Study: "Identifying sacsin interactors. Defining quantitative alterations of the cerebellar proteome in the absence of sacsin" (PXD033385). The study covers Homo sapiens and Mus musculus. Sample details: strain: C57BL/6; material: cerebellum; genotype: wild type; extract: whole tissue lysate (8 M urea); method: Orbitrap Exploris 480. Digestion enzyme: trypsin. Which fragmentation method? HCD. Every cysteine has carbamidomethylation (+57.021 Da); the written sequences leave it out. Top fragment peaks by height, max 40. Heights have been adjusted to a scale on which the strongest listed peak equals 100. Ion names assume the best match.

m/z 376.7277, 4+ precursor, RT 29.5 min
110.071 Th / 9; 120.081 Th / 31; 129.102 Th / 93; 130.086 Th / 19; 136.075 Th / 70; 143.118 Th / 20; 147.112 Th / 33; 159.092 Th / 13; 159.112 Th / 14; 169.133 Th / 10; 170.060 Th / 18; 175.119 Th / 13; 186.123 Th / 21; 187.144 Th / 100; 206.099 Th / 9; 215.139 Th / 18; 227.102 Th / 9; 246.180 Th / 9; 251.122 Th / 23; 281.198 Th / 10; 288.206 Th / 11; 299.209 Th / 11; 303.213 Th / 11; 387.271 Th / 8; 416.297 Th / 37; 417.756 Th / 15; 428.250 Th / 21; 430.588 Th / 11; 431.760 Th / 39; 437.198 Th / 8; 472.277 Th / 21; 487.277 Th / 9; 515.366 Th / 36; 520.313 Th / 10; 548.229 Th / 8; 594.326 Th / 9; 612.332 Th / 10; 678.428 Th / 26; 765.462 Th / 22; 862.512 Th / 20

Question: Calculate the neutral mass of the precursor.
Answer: A neutral mass of 1502.882 Da follows from (m/z − 1.00728) × 4.

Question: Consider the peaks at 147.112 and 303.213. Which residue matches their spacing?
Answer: Observed difference: 156.101. Matching residue: arginine (R). Residue mass: 156.101.

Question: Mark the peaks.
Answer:
- 147.112: y1 +K
- 303.213: y2 +R
- 416.297: y3 +I
- 515.366: y4 +V
- 678.428: y5 +Y
- 765.462: y6 +S
- 862.512: y7 +P
- 431.760: y7++
- 430.588: y11+++
- 215.139: b2 +TI
- 129.102: y1-H2O
- 130.086: y1-NH3
- 487.277: y8-H2O++
- 187.144: a2
- 186.123: internal GK
- 227.102: internal EP
- 299.209: internal IGK
- 428.250: internal GKLE
- 136.075: imm. Y

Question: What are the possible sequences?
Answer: TIGKLEPSYVIRK (99%)

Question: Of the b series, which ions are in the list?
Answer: b2.